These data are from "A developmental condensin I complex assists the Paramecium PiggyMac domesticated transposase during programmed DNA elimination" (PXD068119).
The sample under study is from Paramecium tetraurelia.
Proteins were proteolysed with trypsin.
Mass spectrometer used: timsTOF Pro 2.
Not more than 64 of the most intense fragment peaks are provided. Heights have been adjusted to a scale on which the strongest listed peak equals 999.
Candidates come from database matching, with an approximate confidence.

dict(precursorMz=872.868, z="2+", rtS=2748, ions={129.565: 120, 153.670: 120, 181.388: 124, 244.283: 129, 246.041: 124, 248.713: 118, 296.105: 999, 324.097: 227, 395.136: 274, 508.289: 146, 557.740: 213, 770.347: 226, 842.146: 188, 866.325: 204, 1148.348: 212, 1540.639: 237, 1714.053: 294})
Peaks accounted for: a2 = 296.105, b2 = 324.097, b3 = 395.136, y7 = 770.347
Rank 1: C[Carbamidomethyl]YATSSFASGAC[Carbamidomethyl]TSFK [0.60] or another sequence or form [0.40]